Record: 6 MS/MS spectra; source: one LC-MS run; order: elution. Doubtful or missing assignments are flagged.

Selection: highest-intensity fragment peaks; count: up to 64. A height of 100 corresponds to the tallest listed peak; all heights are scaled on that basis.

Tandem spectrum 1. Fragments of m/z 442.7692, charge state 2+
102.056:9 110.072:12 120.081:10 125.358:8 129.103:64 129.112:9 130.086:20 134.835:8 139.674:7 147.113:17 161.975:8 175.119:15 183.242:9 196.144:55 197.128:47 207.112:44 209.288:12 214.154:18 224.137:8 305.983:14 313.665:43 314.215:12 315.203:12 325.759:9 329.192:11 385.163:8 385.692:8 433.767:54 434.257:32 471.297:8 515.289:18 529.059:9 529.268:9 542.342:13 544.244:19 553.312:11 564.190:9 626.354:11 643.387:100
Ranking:
  QLTARPAK | strong, 95%
Precursor mass error: -0.1 ppm | Bonds covered: 5 of 7 | Protein match: Biogenesis of lysosome-related organelles complex 1 subunit 6 (BLOC1S6, Q9UL45) | Location: 163-170
Ions assigned: y6 643.387; y1-H2O 129.103; precursor-H2O++ 433.767; precursor-NH3++ 434.257; y1-NH3 130.086; a2 214.154; y1 147.113; y5 542.342; y3 315.203; y6-NH3 626.354; internal TAR 329.192; b5-NH3 553.312; y4 471.297; b2-H2O 224.137

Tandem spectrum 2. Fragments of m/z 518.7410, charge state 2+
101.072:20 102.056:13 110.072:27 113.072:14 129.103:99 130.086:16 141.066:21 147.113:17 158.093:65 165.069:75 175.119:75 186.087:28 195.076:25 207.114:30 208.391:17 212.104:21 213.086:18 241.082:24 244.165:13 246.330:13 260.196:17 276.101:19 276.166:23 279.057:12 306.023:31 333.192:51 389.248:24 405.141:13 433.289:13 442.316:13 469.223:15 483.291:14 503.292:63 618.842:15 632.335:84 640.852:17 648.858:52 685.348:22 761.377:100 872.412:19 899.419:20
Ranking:
  M(ox)QEENITR | very strong, 99%
Precursor mass error: +1.9 ppm | Bonds covered: 6 of 7 | Protein match: DNA-directed RNA polymerases I, II, and III subunit RPABC1 (POLR2E, P19388) | Location: 94-101
Ions assigned: y6 761.377; y5 632.335; y1 175.119; y1-NH3 158.093; y4 503.292; y3 389.248; y2 276.166; b2-CH4SO 212.104; imm. Q 101.072; b2 276.101; y7-NH3 872.412; b3 405.141; imm. E 102.056

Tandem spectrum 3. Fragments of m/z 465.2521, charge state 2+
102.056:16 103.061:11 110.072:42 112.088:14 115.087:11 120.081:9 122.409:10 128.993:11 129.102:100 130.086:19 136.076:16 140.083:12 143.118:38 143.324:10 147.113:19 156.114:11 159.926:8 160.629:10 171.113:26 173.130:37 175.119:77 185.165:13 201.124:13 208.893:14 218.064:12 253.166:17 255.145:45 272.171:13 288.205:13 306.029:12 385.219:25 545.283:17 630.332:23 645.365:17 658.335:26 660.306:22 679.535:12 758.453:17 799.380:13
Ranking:
  LRDC(cam)LPR | moderate, 70%
  another sequence or form | very weak, 30%
Ions assigned: y1 175.119; y2-NH3 255.145; b5 658.335; b3 385.219; y5 660.306; y4 545.283; b2-NH3 253.166; imm. R-NH3 112.088; y2 272.171; y6-NH3 799.380

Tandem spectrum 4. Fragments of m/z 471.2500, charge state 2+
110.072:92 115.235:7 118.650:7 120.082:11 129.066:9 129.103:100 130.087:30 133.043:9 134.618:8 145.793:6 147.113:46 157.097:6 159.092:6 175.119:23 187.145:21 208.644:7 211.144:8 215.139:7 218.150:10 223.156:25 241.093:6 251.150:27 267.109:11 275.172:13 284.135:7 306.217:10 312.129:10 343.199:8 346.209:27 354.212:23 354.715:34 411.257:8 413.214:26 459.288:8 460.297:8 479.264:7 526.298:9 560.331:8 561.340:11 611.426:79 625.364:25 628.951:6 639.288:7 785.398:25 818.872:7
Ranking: no reliable match

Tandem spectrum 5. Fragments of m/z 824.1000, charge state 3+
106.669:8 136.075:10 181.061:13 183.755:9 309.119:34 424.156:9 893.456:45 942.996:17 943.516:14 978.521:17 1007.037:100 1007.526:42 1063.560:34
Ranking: not identified

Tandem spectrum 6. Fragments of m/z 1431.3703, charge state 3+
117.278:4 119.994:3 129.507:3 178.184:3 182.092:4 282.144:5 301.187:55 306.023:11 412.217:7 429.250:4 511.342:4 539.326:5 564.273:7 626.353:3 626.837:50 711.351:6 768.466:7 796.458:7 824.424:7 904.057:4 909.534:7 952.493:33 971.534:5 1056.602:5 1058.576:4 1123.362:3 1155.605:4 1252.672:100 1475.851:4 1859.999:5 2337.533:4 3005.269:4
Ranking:
  VRSPVSGILFNNEMDDFSSPSITNEFGVPPSPANFIQPGK | strong, 90%
Precursor mass error: -0.1 ppm | Bonds covered: 11 of 39 | Protein match: Glutathione hydrolase 1 proenzyme (GGT1, P19440) | Location: 408-447
Ions assigned: y12 1252.672; y3 301.187; y12++ 626.837; y4-NH3 412.217; b8 796.458; b9 909.534; a8 768.466; internal PPSPAN 564.273; y9 971.534; internal PPS 282.144; b5 539.326; b10 1056.602; y10 1058.576; y4 429.250; y11 1155.605; b6 626.353

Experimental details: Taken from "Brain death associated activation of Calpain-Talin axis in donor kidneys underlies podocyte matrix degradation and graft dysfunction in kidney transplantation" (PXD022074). Sample organism: Homo sapiens. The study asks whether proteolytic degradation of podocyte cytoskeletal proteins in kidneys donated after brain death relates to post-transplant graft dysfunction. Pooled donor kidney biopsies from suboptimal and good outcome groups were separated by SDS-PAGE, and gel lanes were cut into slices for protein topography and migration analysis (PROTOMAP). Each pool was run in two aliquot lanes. The sample: run type: fraction series; material: kidney cortex biopsy, pooled; fraction: gel slice 19. Proteolysis was carried out with trypsin. For these measurements the instrument was Q Exactive HF.